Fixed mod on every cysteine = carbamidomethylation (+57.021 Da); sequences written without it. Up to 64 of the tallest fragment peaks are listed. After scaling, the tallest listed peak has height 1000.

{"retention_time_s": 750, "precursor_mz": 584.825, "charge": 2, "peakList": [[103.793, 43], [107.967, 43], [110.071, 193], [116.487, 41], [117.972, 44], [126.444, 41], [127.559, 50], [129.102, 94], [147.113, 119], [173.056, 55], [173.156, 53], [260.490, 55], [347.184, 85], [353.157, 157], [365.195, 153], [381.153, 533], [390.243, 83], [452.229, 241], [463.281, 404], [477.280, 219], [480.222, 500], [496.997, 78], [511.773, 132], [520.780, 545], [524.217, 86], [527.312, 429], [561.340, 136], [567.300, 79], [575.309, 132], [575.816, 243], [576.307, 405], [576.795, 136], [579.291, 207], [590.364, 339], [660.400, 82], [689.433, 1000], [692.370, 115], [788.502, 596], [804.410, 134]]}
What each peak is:
H immonium	110.07
y1-H2O	129.10
y1	147.11
b2	173.06
a4	353.16
GAHV internal	365.20
b4	381.15
y3	390.24
a5	452.23
y8++	463.28
y4	477.28
b5	480.22
b10++	511.77
y10++	527.31
precursor-H2O++	575.82
precursor-NH3++	576.31
b6	579.29
y5	590.36
y6	689.43
b7	692.37
y7	788.50
Matches: {"DGAHVVISSRK": "high"}
Elemental formula: C49H85N17O16 | Calculated mass: 1167.6360 Da | Explained intensity: 77% | Bond coverage: 9 of 10 | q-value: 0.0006 | Protein match: Dehydrogenase/reductase SDR family member 2, mitochondrial (DHRS2, Q13268) | Location: 59-69 | Protein's organism: Homo sapiens | Residues whose order the peaks leave open: S9-R10

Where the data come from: Organism: Homo sapiens. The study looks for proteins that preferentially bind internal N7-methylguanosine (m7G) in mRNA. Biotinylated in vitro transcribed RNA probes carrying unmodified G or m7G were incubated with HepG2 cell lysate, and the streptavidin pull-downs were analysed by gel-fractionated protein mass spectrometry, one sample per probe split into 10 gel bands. Sample conditions: strain: HepG2; material: cell lysate; extract: biotinylated RNA probe streptavidin pull-down; fraction: gel band 08. Proteolysis: trypsin. Mass spectrometer used: Orbitrap Fusion Lumos.